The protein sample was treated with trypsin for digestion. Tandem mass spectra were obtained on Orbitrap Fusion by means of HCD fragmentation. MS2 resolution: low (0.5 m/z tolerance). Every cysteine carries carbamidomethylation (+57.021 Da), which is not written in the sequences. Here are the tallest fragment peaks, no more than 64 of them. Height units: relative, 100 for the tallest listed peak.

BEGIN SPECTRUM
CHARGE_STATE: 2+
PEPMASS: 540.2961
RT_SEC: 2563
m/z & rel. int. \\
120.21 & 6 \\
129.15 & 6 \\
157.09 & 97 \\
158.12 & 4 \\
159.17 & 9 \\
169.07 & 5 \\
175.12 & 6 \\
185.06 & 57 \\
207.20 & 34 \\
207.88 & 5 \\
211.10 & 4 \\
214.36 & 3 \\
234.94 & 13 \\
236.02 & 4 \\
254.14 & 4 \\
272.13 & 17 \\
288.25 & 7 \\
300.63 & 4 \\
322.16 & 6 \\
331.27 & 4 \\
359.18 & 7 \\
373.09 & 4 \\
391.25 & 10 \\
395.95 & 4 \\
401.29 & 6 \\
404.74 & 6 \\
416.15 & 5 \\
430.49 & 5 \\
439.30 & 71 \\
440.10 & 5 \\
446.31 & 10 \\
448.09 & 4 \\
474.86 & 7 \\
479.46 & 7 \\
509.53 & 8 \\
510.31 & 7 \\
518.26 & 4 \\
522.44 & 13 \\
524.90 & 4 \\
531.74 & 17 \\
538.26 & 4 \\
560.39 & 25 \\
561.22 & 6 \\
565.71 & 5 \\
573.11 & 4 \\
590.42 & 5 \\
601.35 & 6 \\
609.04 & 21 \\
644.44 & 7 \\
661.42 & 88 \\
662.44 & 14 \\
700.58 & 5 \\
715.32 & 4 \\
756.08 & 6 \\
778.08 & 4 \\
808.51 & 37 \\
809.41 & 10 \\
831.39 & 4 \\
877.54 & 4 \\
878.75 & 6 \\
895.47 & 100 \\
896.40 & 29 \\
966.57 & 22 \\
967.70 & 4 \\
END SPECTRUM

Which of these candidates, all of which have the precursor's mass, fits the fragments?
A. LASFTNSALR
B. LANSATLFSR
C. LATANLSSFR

Answer: A (LASFTNSALR).

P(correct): 0.99
Ions assigned:
895.47 → y8
157.09 → a2
661.42 → y6
439.30 → y8-H2O 2+
185.06 → b2
808.51 → y7
896.40 → y8 13C
560.39 → y5
966.57 → y9
272.13 → b3
662.44 → y6 13C
446.31 → y4
391.25 → a4
809.41 → y7 13C
644.44 → y6-NH3
288.25 → y2
359.18 → y3
561.22 → y5 13C
175.12 → y1
404.74 → y7 2+
120.21 → imm. F
401.29 → b4-H2O
254.14 → b3-H2O
967.70 → y9 13C
331.27 → y6 2+